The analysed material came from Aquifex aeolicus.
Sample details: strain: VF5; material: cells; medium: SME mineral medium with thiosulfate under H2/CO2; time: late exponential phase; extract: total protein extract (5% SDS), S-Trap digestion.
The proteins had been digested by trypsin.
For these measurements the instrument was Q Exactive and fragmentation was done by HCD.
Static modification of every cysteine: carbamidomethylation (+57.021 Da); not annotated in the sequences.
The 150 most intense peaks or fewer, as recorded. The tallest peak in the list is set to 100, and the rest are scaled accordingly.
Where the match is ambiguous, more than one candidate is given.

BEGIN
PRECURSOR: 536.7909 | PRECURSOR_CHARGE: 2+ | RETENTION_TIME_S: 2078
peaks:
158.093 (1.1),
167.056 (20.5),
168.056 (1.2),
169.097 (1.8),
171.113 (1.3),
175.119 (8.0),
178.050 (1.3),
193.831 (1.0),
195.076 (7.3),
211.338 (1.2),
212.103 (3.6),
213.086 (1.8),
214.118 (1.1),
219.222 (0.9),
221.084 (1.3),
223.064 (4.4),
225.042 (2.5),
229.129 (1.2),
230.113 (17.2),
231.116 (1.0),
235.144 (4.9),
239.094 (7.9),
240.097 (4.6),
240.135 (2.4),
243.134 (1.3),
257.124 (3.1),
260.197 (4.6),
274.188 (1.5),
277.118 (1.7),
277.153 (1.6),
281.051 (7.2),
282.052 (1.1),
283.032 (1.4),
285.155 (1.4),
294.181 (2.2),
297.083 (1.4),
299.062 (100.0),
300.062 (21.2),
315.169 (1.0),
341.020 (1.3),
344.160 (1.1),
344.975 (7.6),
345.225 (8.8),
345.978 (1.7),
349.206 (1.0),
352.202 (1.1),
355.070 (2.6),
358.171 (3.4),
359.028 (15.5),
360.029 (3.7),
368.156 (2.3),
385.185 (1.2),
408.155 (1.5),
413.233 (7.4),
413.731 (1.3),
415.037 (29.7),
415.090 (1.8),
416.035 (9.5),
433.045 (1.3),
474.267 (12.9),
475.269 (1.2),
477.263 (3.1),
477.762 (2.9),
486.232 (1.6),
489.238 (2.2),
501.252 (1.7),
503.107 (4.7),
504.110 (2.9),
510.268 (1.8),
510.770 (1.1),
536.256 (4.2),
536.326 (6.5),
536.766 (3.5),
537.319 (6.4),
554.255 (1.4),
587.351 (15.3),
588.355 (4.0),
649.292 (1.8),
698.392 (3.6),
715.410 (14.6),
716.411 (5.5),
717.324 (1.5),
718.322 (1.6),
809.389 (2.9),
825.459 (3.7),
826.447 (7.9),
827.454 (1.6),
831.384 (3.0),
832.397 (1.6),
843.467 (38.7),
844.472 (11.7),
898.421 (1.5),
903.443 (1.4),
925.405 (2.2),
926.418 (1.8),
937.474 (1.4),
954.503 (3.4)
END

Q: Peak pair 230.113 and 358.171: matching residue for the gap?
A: The gap is 128.058, which matches glutamine (Q), residue mass 128.059.

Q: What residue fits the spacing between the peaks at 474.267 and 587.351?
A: The observed gap, 113.084, agrees with the residue mass of leucine or isoleucine (L/I), 113.084.

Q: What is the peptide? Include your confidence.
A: TQQQIEAVR (confidence 99%)

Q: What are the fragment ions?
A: 158.093 y1-17 | 175.119 y1 | 212.103 b2-18 | 213.086 b2-17 | 230.113 b2 | 231.116 b2+i | 274.188 y2 | 294.181 y5(2+) | 345.225 y3 | 349.206 y6-18(2+) | 358.171 b3 | 385.185 internal QQQ | 413.233 y7-18(2+) | 413.731 y7-18(2+)+i | 474.267 y4 | 475.269 y4+i | 477.263 y8-18(2+) | 477.762 y8-18(2+)+i | 486.232 b4 | 587.351 y5 | 588.355 y5+i | 715.410 y6 | 716.411 y6+i | 825.459 y7-18 | 826.447 y7-17 | 827.454 y7-17+i | 843.467 y7 | 844.472 y7+i | 954.503 y8-17